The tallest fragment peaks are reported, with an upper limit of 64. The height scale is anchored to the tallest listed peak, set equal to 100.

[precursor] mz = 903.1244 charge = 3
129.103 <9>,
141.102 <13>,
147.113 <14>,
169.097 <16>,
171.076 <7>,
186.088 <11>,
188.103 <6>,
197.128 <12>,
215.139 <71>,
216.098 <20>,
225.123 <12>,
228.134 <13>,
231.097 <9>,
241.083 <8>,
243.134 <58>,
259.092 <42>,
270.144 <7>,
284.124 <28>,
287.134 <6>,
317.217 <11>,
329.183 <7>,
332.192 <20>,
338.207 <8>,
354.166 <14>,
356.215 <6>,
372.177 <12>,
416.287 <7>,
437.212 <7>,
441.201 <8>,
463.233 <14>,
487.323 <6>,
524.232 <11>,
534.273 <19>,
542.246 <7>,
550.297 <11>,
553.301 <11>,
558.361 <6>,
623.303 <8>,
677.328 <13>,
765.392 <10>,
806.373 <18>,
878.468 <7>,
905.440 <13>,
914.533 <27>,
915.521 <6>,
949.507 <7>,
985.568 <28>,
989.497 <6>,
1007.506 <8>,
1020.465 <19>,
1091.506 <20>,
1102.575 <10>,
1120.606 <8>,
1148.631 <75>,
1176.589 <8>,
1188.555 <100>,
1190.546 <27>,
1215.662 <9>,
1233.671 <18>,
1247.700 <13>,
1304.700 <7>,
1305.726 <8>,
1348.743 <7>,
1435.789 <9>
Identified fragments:
  129.10 y1-H2O
  141.10 internal PA-CO
  147.11 y1
  169.10 internal PA
  186.09 internal AN
  188.10 internal NT-CO
  215.14 a2
  216.10 internal NT
  225.12 b2-H2O
  228.13 internal LN
  243.13 b2
  270.14 internal TPA
  284.12 internal PAD
  287.13 internal ANT
  329.18 internal LNT
  332.19 y3
  338.21 b3-H2O
  354.17 internal VEE(+14.02)-H2O
  356.22 b3
  372.18 internal VEE(+14.02)
  437.21 internal LADH
  463.23 y4
  534.27 y5
  553.30 b5-H2O
  677.33 y6
  806.37 y7
  905.44 y8
  989.50 b9-H2O
  1007.51 b9
  1020.47 y9
  1091.51 y10
  1102.58 b10-H2O
  1120.61 b10
  1176.59 y22 2+
  1188.56 y11
  1215.66 b11-H2O
  1233.67 b11
  1304.70 b12
Proposed peptide: ELLNTLADHLLANTPADVEE(+14.02)AMGQK
How sure: 90%
PTMs: methylation on E20
Calculated monoisotopic mass: 2706.3534 Da
Mass error: -0.8 ppm
Intensity explained: 64%
Backbone bonds with an ion: 16 of 24
Protein match: Elongation factor Ts (tsf, P80700)
Position in protein: 90-114
Precursor neutral mass: 2706.351 Da
Order not shown by the fragments: E1-L2, N4-H9, N13-T14, G23-Q24

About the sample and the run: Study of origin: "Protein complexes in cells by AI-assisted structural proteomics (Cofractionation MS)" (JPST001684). This one is from Bacillus subtilis subsp. subtilis str. 168. Conditions of this sample: strain: 168. Digestion protease: trypsin. Instrument used: Q Exactive.